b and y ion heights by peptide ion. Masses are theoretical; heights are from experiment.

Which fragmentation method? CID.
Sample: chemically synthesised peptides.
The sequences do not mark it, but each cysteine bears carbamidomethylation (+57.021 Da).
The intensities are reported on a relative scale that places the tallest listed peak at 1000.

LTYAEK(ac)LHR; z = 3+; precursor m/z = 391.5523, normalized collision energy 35
- 215.139 ... 130 b_2
- 362.709 ... 10 y_5 2+
- 398.227 ... 30 y_6 2+
- 479.759 ... 1000 y_7 2+
- 530.283 ... 240 y_8 2+

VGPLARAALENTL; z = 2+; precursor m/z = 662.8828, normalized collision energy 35
- 233.150 ... 90 y_2
- 254.150 ... 30 b_3
- 297.690 ... 30 b_6 2+
- 333.208 ... 10 b_7 2+
- 347.193 ... 100 y_3
- 367.234 ... 40 b_4
- 368.727 ... 20 b_8 2+
- 425.269 ... 30 b_9 2+
- 438.271 ... 70 b_5
- 444.251 ... 30 y_8 2+
- 476.235 ... 140 y_4
- 479.769 ... 40 y_9 2+
- 489.790 ... 70 b_10 2+
- 536.311 ... 30 y_10 2+
- 546.812 ... 380 b_11 2+
- 584.838 ... 500 y_11 2+
- 589.319 ... 450 y_5
- 594.372 ... 210 b_6
- 597.336 ... 1000 b_12 2+
- 613.349 ... 200 y_12 2+
- 731.393 ... 110 y_7
- 736.446 ... 700 b_8
- 849.531 ... 890 b_9
- 887.495 ... 130 y_8
- 958.532 ... 110 y_9
- 978.573 ... 640 b_10
- 1071.616 ... 20 y_10
- 1092.616 ... 210 b_11
- 1168.668 ... 60 y_11

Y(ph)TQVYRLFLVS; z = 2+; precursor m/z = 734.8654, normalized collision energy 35
- 465.271 ... 20 y_4
- 473.143 ... 20 b_3
- 572.212 ... 30 b_4
- 576.268 ... 30 b_8 2+
- 613.351 ... 10 y_10 2+
- 632.810 ... 320 b_9 2+
- 682.344 ... 1000 b_10 2+
- 891.376 ... 10 b_6
- 897.519 ... 30 y_7
- 1004.460 ... 40 b_7
- 1151.529 ... 40 b_8
- 1264.613 ... 80 b_9

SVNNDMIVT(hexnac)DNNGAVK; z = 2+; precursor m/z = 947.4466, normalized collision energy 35
- 301.151 ... 20 b_3
- 317.218 ... 10 y_3
- 374.240 ... 160 y_4
- 415.194 ... 70 b_4
- 488.283 ... 140 y_5
- 530.221 ... 220 b_5
- 602.326 ... 440 y_6
- 617.320 ... 30 y_10 2+
- 661.261 ... 260 b_6
- 682.840 ... 10 y_11 2+
- 717.353 ... 890 y_7
- 740.353 ... 130 y_12 2+
- 774.345 ... 990 b_7
- 797.375 ... 10 y_13 2+
- 854.396 ... 60 y_14 2+
- 873.413 ... 1000 b_8
- 903.931 ... 390 y_15 2+
- 1021.480 ... 560 y_8
- 1120.548 ... 600 y_9
- 1177.541 ... 20 b_9
- 1233.632 ... 210 y_10
- 1364.673 ... 60 y_11
- 1479.700 ... 20 y_12
- 1520.653 ... 30 b_12
- 1593.742 ... 10 y_13
- 1747.780 ... 10 b_15

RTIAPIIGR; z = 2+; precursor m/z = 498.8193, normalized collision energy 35
- 175.119 ... 410 y_1
- 229.658 ... 30 y_4 2+
- 232.140 ... 80 y_2
- 258.156 ... 50 b_2
- 270.169 ... 70 b_5 2+
- 278.184 ... 50 y_5 2+
- 313.703 ... 50 y_6 2+
- 326.711 ... 60 b_6 2+
- 345.224 ... 90 y_3
- 370.245 ... 30 y_7 2+
- 371.240 ... 60 b_3
- 383.253 ... 80 b_7 2+
- 411.763 ... 40 b_8 2+
- 420.769 ... 80 y_8 2+
- 442.277 ... 440 b_4
- 458.309 ... 40 y_4
- 539.330 ... 80 b_5
- 555.361 ... 550 y_5
- 626.398 ... 360 y_6
- 652.414 ... 740 b_6
- 739.482 ... 470 y_7
- 765.498 ... 540 b_7
- 822.520 ... 710 b_8
- 840.530 ... 1000 y_8